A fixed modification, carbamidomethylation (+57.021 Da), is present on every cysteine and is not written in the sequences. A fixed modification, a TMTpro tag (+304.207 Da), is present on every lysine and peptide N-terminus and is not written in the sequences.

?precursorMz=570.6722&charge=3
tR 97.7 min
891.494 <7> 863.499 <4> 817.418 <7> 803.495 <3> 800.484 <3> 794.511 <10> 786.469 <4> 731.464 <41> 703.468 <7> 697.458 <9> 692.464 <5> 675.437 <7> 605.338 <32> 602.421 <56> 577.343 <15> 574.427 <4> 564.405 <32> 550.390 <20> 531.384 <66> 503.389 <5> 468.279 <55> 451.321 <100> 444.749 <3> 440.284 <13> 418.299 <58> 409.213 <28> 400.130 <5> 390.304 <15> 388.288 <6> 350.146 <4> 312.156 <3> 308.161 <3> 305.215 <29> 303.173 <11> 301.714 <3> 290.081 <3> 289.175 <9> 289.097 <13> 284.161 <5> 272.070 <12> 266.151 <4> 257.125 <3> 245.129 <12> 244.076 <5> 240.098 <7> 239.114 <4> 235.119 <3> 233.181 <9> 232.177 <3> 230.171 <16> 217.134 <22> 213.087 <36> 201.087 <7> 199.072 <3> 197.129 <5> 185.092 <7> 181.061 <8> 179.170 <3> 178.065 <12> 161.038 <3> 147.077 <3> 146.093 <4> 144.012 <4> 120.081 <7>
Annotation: 451.321 [y1 +K] | 550.390 [y2 +V] | 697.458 [y3 +F] | 794.511 [y4 +P] | 468.279 [b1 +Y] | 605.338 [b2 +H] | 303.173 [b2^2+] | 817.418 [b4 +PD] | 409.213 [b4^2+] | 440.284 [a1] | 577.343 [a2] | 312.156 [int PDV] | 350.146 [int HPD] | 120.081 [imm. F] | 305.215 [cleaved tag]
Possible sequences: {"YHPDVPFVK": 0.90}
PTMs: only the fixed ones; Monoisotopic mass: 1708.9798 Da; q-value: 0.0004; Precursor neutral mass: 1708.995 Da; Order taken from the database: P3-D4

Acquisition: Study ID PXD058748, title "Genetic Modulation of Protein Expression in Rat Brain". Sample: Rattus norvegicus. Sample details: material: whole brain. Proteolysis: trypsin. Fragmentation by HCD; spectra measured on Orbitrap Fusion.